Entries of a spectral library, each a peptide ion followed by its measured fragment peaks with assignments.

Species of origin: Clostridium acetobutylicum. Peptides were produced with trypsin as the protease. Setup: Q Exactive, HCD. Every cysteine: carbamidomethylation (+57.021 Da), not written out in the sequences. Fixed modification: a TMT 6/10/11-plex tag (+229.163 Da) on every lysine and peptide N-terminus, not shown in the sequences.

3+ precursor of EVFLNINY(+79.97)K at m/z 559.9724
100.559=8,112.075=12,
120.080=22 [F immonium],133.085=11,
136.075=14 [Y immonium],149.070=16,
150.078=24,164.106=7,
175.118=13,179.117=17,
189.101=12,200.137=7,
228.133=11,230.168=36 [intact tag],
237.104=85,248.178=11,
263.137=11,284.020=7,
290.282=9,308.292=26,
314.286=7,334.271=54,
359.210=13 [b1],367.174=13 [y3^2+],
376.273=100 [y1],380.277=26,
390.572=7,402.210=10,
419.235=9,428.213=7,
432.271=24,435.356=7,
447.309=10,458.278=22 [b2],
461.239=16,462.282=11,
484.664=7,490.313=9,
506.303=8,510.296=25,
519.552=13,527.278=13,
527.315=8 [precursor-98^3+],527.979=8,
535.809=7,541.166=7,
541.202=13,605.345=61 [b3],
619.302=13 [y2],690.433=8 [a4],
699.299=10,707.370=7,
716.319=12 [y3-17],718.427=26 [b4],
721.771=8,733.343=28 [y3],
735.446=7,744.312=17,
832.469=34 [b5],853.432=38,
1034.400=8,1194.683=7,
1215.075=9,1337.753=7
Probability: 0.99

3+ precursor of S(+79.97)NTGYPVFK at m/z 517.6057
112.075=4,119.049=4,
120.080=19 [F immonium],133.085=8,
136.075=61 [Y immonium],158.062=4,
169.133=52 [internal PV-28],175.118=7,
176.159=8,197.127=14 [internal PV],
216.487=5,225.042=4,
230.169=48 [intact tag],239.094=3,
248.179=8,248.638=4,
257.130=9,262.174=4 [y2^2+],
279.133=4,297.626=5,
299.189=3,301.139=11,
305.686=3,359.212=4,
360.235=11 [y4^2+],375.270=4,
376.274=56 [y1],397.166=3 [b1],
403.891=5,425.758=4,
433.294=5,446.243=4,
446.965=4,447.310=7,
456.906=3,467.783=8,
468.287=23,475.342=3,
484.954=14,490.959=3,
491.632=6,505.316=8,
508.257=3,514.278=3 [b3-98],
523.342=100 [y2],547.340=6,
553.287=3,571.301=12 [b4-98],
594.243=5 [b3-18],600.696=10,
622.412=21 [y3],625.252=9,
651.267=17 [b4-18],652.382=10,
660.403=3,669.280=15 [b4],
706.368=18,719.462=31 [y4],
724.379=5,734.365=12 [b5-98],
752.376=3,804.347=17 [a5],
809.464=4,832.340=26 [b5]
Probability: 0.99

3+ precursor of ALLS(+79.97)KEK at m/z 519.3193
110.071=1,120.080=2,
136.075=1,141.102=3,
149.044=7,158.092=2,
167.055=13,169.096=4,
176.159=2,183.149=1,
221.083=2,223.063=2,
225.042=2,230.169=13 [intact tag],
239.094=4,248.179=2,
259.139=2,273.211=1 [a1],
281.050=5,282.180=3,
299.060=45,301.206=3 [b1],
344.975=10,359.027=6,
376.274=8 [y1],381.247=1,
414.289=1 [b2],415.035=7,
431.790=2 [y3^2+],447.311=1,
463.261=1,470.260=2,
471.309=3,473.326=4,
477.330=2 [b5-98^2+],480.655=3,
483.243=1,486.324=13,
486.658=100 [precursor-98^3+],486.942=4,
489.357=1,492.327=4,
492.661=27,522.842=1 [y5-98^2+],
539.785=2,541.848=1 [b6-98^2+],
550.854=1,570.379=8,
579.386=2 [y6-98^2+],589.319=4,
596.395=1 [b4-98],614.903=3,
641.912=2,644.879=2,
645.862=1,650.420=13,
650.921=22,659.424=2,
659.927=4,683.462=4,
699.907=1,784.510=2,
1141.710=1,1143.709=2
Probability: 0.98